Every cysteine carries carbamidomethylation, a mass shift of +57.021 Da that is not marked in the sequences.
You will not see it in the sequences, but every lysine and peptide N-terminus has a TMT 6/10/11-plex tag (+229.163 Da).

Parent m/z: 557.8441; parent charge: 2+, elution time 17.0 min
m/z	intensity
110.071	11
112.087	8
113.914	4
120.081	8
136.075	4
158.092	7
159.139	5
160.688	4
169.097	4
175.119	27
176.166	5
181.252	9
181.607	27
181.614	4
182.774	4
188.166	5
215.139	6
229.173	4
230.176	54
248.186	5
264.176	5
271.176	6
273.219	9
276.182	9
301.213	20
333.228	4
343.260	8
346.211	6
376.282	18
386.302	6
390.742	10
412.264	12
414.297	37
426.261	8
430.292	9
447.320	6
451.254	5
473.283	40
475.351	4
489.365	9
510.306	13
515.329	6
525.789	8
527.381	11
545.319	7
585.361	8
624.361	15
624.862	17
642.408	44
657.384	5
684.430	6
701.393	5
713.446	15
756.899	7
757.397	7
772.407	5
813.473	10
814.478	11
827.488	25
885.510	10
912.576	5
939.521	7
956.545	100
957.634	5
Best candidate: ALIDANLR 99%
Calculated mass: 1113.6709 Da; Error: +2.5 ppm; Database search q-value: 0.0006; From protein: Phosphoribosylformylglycinamidine synthase (purL, Q8XA46); Protein's organism: Escherichia coli; Measured neutral mass: 1113.674 Da; Specificity: one end was not made by the enzyme
Fragment annotation: Imm-R-NH3 112.09; y1-NH3 158.09; y1 175.12; y2-NH3 271.18; a1 273.22; b1 301.21; a2 386.30; b2 414.30; y4 473.28; b3 527.38; b4 642.41; y6 701.39; b5 713.45; y7 814.48; b6 827.49

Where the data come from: organism=Escherichia coli. Protease: trypsin. MS instrument: Orbitrap Fusion | fragmentation: HCD.